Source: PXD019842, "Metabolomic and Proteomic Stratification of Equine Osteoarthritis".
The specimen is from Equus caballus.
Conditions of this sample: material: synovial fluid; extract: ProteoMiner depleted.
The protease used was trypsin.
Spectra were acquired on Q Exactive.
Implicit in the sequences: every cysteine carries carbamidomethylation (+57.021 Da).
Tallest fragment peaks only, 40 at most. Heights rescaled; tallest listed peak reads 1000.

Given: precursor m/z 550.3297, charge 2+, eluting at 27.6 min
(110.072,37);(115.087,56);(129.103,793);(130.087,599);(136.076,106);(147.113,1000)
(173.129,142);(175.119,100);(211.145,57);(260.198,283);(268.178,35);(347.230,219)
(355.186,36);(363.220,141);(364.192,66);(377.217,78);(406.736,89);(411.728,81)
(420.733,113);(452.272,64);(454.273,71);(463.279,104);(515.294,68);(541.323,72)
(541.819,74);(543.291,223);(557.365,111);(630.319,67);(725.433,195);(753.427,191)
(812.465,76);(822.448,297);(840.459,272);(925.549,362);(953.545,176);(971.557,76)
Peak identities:
* 147.11 = y1
* 260.20 = y2
* 347.23 = y3
* 557.37 = y5
* 971.56 = y8
* 543.29 = b4
* 753.43 = b6
* 377.22 = b6++
* 840.46 = b7
* 420.73 = b7++
* 953.55 = b8
* 129.10 = y1-H2O
* 130.09 = y1-NH3
* 268.18 = b2-NH3
* 822.45 = b7-H2O
* 411.73 = b7-H2O++
* 515.29 = a4
* 725.43 = a6
* 812.47 = a7
* 925.55 = a8
* 541.32 = prec-H2O++
* 541.82 = prec-NH3++
* 211.15 = int PL
Peptide matches: {"KREEPLSLK": "80%"}
Neutral mass: 1098.645 Da